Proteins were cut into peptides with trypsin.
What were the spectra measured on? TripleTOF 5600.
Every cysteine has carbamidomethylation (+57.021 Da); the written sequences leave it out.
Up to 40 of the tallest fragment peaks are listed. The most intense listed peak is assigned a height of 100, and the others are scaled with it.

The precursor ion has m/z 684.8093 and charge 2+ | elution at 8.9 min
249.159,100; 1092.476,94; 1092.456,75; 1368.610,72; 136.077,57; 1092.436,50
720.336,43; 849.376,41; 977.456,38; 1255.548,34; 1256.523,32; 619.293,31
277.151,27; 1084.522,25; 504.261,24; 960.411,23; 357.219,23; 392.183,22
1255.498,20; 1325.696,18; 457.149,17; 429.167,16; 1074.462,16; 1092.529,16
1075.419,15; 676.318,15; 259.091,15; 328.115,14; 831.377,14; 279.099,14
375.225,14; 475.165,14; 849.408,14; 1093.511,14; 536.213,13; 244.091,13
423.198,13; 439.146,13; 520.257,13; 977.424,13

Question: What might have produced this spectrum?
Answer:
1) IYDQETDEEVK, 99%

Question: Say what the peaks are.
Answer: 249.159 = a2, 1092.476 = y9, 1368.610 = precursor, 136.077 = imm(Y), 720.336 = y6, 849.376 = y7, 977.456 = y8, 1255.548 = y10, 619.293 = y5, 277.151 = b2, 504.261 = y4, 960.411 = y8-NH3, 357.219 = y3-H2O, 392.183 = b3, 1074.462 = y9-H2O, 259.091 = int EE, 831.377 = y7-H2O, 279.099 = int YD, 375.225 = y3, 475.165 = int ETDE, 244.091 = int DQ

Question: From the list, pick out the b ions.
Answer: b2 and b3.

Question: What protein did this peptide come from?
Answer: Titin-like (TASK_LOCUS1749, A0A0R3VWF4, Taenia asiatica), residues 1212 to 1222.